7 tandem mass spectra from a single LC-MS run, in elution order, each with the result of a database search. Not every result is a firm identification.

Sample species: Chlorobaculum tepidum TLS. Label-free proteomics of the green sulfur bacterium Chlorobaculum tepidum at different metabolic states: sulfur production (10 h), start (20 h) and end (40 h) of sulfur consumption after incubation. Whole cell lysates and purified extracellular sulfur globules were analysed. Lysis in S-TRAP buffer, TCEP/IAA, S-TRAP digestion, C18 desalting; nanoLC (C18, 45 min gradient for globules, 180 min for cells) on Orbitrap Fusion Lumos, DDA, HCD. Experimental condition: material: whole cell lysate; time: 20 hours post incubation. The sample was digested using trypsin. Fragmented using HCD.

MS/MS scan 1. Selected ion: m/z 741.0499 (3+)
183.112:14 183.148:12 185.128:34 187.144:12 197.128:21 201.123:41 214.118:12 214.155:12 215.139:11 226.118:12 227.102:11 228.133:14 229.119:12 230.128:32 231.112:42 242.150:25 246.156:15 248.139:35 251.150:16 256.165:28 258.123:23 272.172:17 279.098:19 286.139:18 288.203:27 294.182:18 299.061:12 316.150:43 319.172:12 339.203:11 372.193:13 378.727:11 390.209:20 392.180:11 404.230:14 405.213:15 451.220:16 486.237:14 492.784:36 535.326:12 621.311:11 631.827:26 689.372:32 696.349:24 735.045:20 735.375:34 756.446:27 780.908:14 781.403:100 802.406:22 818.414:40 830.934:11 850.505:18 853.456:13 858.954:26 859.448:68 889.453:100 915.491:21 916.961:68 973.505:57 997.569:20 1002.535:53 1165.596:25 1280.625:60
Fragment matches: y2 +PR (272.172) | y6 (756.446) | y6^2 (378.727) | y8^2 +IN[+0.9840] (492.784) | y10^2 +YD (631.827) | y11^2 +E (696.349) | y13^2 +GI (781.403) | y14^2 +V (830.934) | y15^2 +G (859.448) | y16^2 +D (916.961) | y17^2 +L (973.505) | y7-H2O (853.456) | b2-H2O (258.123) | b3-NH3 (372.193) | b4-H2O (486.237) | a2 (248.139) | parent-H2O^3 (735.045) | parent-NH3^3 (735.375) | internal-GVG (214.118) | internal-LDG (286.139) | internal-YDI (392.180)
Peptide call: QFLDGVGIEYDIN[+0.9840]QISRPR
Estimated probability: 95%
PTMs: deamidation on N13
Intensity explained: 38%
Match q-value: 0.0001

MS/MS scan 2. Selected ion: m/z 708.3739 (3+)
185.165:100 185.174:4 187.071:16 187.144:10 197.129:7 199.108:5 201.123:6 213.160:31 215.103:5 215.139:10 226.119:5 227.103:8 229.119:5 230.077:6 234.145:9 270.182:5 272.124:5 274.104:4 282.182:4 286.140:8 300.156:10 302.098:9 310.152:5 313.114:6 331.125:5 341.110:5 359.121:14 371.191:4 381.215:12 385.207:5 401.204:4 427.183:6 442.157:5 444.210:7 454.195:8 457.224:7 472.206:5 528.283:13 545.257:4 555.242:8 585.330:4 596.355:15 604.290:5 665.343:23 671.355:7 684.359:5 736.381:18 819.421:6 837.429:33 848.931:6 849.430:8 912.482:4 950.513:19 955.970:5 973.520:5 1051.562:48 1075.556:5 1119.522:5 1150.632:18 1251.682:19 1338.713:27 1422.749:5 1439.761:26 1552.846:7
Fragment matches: y2 +SK (234.145) | y3 +F (381.215) | y4 +F (528.283) | y5 +H (665.343) | y6 +A (736.381) | y7 +T (837.429) | y8 +I (950.513) | y9 +T (1051.562) | y10 +V (1150.632) | y11 +T (1251.682) | y12 +S (1338.713) | y13 +T (1439.761) | y14 +L (1552.846) | b2 +VL (213.160) | b3 +G (270.182) | b4 +N[+0.9840] (385.207) | b7 +GEL (684.359) | y7-H2O (819.421) | a2 (185.165) | internal-GE (187.071) | internal-LT-CO (187.144) | internal-LT-H2O (197.129) | internal-TV (201.123) | internal-LT (215.139) | internal-GN[+0.9840]G (230.077) | internal-LGN[+0.9840] (286.140) | internal-GEL (300.156) | internal-N[+0.9840]GE (302.098) | internal-TAH (310.152) | internal-GN[+0.9840]GE (359.121) | internal-GELT (401.204) | internal-TAHF (457.224)
Peptide call: VLGN[+0.9840]GELTSTVTITAHFFSK
Estimated probability: 98%
PTMs: deamidation on N4
Intensity explained: 75%
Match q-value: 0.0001

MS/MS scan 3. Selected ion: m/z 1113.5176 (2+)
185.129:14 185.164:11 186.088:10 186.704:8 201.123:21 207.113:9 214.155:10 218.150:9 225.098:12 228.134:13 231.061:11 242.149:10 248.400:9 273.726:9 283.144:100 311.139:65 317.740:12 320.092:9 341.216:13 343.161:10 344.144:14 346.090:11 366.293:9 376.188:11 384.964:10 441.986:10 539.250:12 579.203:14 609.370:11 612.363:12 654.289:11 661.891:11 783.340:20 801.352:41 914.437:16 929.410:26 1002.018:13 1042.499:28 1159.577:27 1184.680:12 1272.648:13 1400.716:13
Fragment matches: y5 (609.370) | y10 (1159.577) | y11 +L (1272.648) | y12 +Q (1400.716) | b2 +YF (311.139) | b4 +LD (539.250) | y3-H2O (341.216) | a2 (283.144) | internal-LDD (344.144) | internal-DDD (346.090) | internal-FLD (376.188)
Peptide call: YFLDDDGQLSNDFSHIQIV
Estimated probability: 90%
PTMs: none
Intensity explained: 41%
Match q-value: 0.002

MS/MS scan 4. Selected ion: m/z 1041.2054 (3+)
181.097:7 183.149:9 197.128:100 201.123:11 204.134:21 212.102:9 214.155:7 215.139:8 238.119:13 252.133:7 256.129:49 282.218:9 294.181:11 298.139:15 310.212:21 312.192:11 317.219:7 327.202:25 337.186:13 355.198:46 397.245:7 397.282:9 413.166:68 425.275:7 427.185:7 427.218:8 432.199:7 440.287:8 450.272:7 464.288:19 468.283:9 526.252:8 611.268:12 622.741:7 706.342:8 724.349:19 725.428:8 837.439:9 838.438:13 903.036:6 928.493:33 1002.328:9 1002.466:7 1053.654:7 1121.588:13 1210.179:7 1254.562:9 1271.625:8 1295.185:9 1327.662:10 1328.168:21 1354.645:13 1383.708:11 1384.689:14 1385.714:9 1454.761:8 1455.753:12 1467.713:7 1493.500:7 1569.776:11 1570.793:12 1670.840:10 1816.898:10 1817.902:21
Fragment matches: y2 +GK (204.134) | y3 +L (317.219) | y4 +F (464.288) | y12 (1383.708) | y13 +A (1454.761) | y14 +N[+0.9840] (1569.776) | y15 +T (1670.840) | y16 +F (1817.902) | y20^2 (1121.588) | y24^2 (1327.662) | b3 +SAP (256.129) | b4 +V (355.198) | b5 +I (468.283) | b3-H2O (238.119) | b4-H2O (337.186) | b5-H2O (450.272) | b24-NH3^2 (1271.625) | a4 (327.202) | a5 (440.287) | internal-PTL-H2O (294.181) | internal-PAE (298.139) | internal-PVI (310.212) | internal-PTL (312.192) | internal-PAED (413.166) | internal-PTLL (425.275) | internal-DPTL (427.218) | internal-PAEDPT (611.268) | y24^2 iso1 (1328.168) | y13 iso1 (1455.753) | y14 iso1 (1570.793)
Peptide call: SAPVIPAEDPTLLFTN[+0.9840]AGMNQFKDVFLGK
Estimated probability: 45%
Other candidates: SAPVIPAEDPTLLFTNAGMN[+0.9840]QFKDVFLGK (prob. 30%); SAPVIPAEDPTLLFTNAGMNQ[+0.9840]FKDVFLGK (prob. 10%)

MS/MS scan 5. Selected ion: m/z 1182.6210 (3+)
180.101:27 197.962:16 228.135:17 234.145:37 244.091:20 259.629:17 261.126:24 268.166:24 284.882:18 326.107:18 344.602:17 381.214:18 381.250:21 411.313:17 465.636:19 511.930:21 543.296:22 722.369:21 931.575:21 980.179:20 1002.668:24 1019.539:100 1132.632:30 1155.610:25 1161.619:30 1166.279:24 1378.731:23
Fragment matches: y2 +SK (234.145) | y3 +F (381.214) | y9 (1019.539) | y10 +L (1132.632) | b2 +LM[+15.9949] (261.126) | b12-CH4SO (1378.731) | internal-LPG (268.166) | internal-LPGI (381.250) | internal-WDKL (543.296)
Peptide call: LM[+15.9949]LEAERVEQVQLAINEWDKLPGILEEFSK selected as M+2
Estimated probability: 55%

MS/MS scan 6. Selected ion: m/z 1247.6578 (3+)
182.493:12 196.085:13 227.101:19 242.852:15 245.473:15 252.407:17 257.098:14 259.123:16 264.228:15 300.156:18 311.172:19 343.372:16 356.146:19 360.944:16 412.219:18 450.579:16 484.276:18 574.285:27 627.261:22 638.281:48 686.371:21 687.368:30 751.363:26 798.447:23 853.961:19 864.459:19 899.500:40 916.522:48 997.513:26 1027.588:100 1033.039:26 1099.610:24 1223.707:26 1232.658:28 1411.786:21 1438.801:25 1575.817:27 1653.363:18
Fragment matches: y6 (638.281) | y7 +L (751.363) | y8 +L (864.459) | y15 (1575.817) | b7 (798.447) | b8 +T (899.500) | b9 +K (1027.588) | b11 +PV (1223.707) | b13 +NT (1438.801) | b18^2 (997.513) | b19^2 +A (1033.039) | y6-CH4SO (574.285) | y7-CH4SO (687.368) | internal-PE (227.101) | internal-EAV (300.156) | internal-PVN (311.172) | internal-PEE (356.146) | internal-PVNT (412.219) | internal-PEEAEA (627.261)
Peptide call: TALRNELTKPVNTPEEAEAVGIELAEVLLSM[+15.9949]GAEK selected as M+2
Estimated probability: 90%
PTMs: oxidation on M31
Intensity explained: 61%
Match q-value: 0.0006

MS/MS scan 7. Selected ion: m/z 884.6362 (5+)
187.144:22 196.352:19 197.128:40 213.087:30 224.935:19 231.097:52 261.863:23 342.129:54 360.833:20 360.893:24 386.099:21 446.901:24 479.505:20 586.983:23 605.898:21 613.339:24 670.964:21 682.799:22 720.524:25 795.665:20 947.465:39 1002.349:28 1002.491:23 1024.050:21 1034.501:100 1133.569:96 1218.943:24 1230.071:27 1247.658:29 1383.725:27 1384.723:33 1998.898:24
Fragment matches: y5 (613.339) | y8 +GNY (947.465) | y9 +S (1034.501) | y10 +V (1133.569) | y12 +HL (1383.725) | internal-PDE (342.129) | y12 iso1 (1384.723)
Peptide call: SKPVVGINVGDLGFLTEFSPDEMWVAMDHLVSGNYSIHTR selected as M+1
Estimated probability: 40%
Other candidates: SKPVVGIN[+0.9840]VGDLGFLTEFSPDEMWVAMDHLVSGNYSIHTR (prob. 20%)